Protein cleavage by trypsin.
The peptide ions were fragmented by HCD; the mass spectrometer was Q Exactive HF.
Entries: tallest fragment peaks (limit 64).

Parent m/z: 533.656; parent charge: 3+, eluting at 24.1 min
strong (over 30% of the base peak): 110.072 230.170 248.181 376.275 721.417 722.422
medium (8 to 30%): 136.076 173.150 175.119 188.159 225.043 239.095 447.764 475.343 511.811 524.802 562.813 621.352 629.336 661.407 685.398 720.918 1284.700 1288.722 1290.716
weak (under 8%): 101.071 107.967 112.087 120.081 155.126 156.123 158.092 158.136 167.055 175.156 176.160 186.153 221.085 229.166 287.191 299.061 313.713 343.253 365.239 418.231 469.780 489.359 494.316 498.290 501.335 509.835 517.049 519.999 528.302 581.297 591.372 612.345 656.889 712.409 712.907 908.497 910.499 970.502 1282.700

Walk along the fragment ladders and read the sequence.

From precursor m/z 533.656 and charge 3+, the neutral mass comes to 1597.946 Da.

Reading from the C-terminal end, the y series starts at water plus a proton (19.018):
y1 376.275: +357.257 = K(+229.16)
y2 475.343: +99.068 = V
y(n) 661.407: +186.064 = a gap that could be W, or A + D, or E + G
What remains between the final y ion and the whole peptide (MH+)? 937.55 = an unresolved gap

Stepping through the b ions from the N-terminus, beginning from a proton (1.007):
b1 287.191: +286.184 = G with the terminal +229.16
b2 418.231: +131.040 = M
b3 581.297: +163.066 = Y

b 581.297 plus y 661.407 differs from the neutral mass plus two protons by 357.26 = K(+229.16)

Combined: [+229.1629]-GMYK[+229.1629](186.064 Da)VK[+229.1629]. These steps give only the mass of each gap.

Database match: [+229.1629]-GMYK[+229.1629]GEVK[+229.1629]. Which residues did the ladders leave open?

186.064 = GE (calculated 186.064)
The whole peptide comes to 1597.947 Da, against 1597.946 measured.

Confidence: 0.99
Peaks accounted for: 376.28 -> y(1) | 475.34 -> y(2) | 661.41 -> y(4) | 509.84 -> y(5)^2 | 591.37 -> y(6)^2 | 656.89 -> y(7)^2 | 287.19 -> b(1) | 418.23 -> b(2) | 581.30 -> b(3) | 469.78 -> b(4)^2 | 498.29 -> b(5)^2 | 562.81 -> b(6)^2 | 612.35 -> b(7)^2 | 136.08 -> imm. Y | 230.17 -> whole tag